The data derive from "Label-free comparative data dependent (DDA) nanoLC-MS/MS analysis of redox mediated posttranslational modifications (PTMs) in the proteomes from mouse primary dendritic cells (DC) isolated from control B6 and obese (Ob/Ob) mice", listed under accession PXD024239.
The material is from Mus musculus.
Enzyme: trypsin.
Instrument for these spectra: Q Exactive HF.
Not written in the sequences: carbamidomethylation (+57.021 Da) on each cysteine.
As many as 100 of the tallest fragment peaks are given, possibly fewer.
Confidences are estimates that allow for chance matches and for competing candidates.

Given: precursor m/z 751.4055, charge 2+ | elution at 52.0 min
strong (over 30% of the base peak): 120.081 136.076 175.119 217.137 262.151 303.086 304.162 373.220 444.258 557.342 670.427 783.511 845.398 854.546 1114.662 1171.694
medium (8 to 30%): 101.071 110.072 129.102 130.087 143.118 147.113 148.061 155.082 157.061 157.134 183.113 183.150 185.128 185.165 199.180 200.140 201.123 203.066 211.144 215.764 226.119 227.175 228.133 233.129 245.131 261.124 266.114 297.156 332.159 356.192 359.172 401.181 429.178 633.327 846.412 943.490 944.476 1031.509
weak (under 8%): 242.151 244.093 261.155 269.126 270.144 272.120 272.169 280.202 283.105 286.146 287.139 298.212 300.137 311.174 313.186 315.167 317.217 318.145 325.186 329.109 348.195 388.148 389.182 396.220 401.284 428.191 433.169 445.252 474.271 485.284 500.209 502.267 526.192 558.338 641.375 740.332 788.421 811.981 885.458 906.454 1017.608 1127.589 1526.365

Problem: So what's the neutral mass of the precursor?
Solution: Take the m/z, subtract 1.00728, multiply what remains by 2, and you get 1500.796 Da.

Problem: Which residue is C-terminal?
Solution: R, that is, arginine.

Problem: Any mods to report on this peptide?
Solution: No, nothing to report.

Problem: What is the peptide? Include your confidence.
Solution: SDQGPYAIILAPTR (99%)

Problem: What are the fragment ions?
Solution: immonium Q at 101.071, immonium Y at 136.076, GP internal at 155.082, AI-CO internal at 157.134, y1 at 175.119, AI internal at 185.128, II-CO internal at 199.180, b2 at 203.066, II internal at 227.175, PY-CO internal at 233.129, DQ internal at 244.093, PY internal at 261.124, APT internal at 270.144, AII internal at 298.212, GPY internal at 318.145, PYA internal at 332.159, YAI internal at 348.195, y3-NH3 at 356.192, y3 at 373.220, b4 at 388.148, GPYA internal at 389.182, y4 at 444.258, y5 at 557.342, y12-H2O^2+ at 641.375, y6 at 670.427, y7 at 783.511, y8 at 854.546, y9 at 1017.608, y10 at 1114.662, y11 at 1171.694

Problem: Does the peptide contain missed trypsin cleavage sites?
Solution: There are none.

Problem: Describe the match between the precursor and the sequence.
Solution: We calculate m/z 751.4041, so the error is +1.9 ppm.

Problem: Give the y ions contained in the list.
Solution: y1, y3, y4, y5, y6, y7, y8, y9, y10 and y11.